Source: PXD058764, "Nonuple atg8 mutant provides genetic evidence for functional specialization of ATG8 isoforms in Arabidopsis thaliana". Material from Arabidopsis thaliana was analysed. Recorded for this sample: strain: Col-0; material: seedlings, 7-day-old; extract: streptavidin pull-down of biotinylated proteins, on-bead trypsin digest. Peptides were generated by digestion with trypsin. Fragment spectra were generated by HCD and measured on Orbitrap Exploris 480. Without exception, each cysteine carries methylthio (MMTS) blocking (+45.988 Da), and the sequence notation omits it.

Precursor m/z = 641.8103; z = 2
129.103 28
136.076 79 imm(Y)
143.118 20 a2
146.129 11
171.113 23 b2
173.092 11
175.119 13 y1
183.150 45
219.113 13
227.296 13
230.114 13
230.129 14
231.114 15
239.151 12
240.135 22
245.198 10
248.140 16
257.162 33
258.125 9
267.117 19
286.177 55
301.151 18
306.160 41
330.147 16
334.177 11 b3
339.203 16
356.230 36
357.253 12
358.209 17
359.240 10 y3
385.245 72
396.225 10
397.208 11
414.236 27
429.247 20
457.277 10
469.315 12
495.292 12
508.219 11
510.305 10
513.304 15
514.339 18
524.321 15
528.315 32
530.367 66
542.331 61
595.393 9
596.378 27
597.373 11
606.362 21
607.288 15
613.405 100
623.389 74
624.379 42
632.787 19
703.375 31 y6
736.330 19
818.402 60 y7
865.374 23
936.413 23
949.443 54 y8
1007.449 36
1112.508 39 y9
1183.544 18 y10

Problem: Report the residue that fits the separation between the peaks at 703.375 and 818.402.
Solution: A difference of 115.027 is observed; it matches aspartate (D), residue mass 115.027.

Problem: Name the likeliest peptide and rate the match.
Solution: VAYMDTQDIAR 99%

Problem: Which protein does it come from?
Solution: Protein HIGH CHLOROPHYLL FLUORESCENCE PHENOTYPE 244, chloroplastic (HCF244, O65502), residues 252 to 262; it is shared, with other genes numbering 1.

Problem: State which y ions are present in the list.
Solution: y1, y3, y6, y7, y8, y9 and y10.

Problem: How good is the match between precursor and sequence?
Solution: We calculate m/z 641.8084, so the error is +2.9 ppm.

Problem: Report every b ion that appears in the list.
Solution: b2 and b3.